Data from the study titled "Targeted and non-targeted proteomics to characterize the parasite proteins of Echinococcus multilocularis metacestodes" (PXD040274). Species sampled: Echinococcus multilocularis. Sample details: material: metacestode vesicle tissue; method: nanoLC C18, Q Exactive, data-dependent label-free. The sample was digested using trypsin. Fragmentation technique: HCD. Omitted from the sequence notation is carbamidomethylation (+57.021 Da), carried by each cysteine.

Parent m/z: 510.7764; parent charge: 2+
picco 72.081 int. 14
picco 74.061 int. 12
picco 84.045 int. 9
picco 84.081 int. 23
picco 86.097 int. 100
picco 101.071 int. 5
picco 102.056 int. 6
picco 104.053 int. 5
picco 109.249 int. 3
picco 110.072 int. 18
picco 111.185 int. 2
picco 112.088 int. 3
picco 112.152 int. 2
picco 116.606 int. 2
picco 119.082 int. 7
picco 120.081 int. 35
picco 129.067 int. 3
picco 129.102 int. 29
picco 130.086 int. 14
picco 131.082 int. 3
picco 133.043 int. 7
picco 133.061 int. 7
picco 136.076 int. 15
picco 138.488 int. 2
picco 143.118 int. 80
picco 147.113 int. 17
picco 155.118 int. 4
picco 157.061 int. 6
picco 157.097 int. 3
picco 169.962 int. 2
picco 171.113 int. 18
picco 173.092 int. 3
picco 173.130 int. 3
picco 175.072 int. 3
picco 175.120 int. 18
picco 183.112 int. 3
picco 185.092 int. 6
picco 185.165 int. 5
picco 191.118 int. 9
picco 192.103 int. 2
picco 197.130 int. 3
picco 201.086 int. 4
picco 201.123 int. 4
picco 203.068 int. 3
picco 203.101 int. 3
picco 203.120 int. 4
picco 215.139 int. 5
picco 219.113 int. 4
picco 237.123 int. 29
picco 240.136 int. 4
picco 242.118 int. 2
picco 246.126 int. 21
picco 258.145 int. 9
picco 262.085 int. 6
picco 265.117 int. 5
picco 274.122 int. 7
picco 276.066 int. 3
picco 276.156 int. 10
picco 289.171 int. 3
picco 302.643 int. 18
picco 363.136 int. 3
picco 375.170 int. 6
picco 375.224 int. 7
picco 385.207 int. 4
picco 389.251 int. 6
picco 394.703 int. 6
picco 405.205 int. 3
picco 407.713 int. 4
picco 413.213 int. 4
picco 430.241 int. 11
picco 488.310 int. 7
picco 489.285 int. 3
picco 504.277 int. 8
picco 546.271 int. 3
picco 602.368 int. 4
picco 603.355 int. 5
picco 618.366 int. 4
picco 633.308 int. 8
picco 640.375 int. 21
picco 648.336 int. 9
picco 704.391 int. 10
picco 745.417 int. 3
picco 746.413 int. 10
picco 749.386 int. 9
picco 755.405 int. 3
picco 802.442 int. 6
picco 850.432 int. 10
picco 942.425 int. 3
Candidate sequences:
1) GLTTCLVEK, probability 0.90
Explained intensity: 48%; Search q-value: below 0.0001; From protein: Glycerol-3-phosphate dehydrogenase (EmuJ_000964600, A0A068YAX8); Measured neutral mass: 1019.538 Da
Fragment matches: 72.08 imm V, 74.06 imm T, 84.05 imm E-H2O, 84.08 imm K-NH3, 86.10 imm L/I, 102.06 imm E, 129.10 y1-H2O, 130.09 y1-NH3, 133.04 imm C(cam), 143.12 a2, 147.11 y1, 171.11 b2, 258.15 y2-H2O, 276.16 y2, 363.14 internal TTC, 375.17 internal TCL, 375.22 y3, 488.31 y4, 648.34 y5, 749.39 y6, 850.43 y7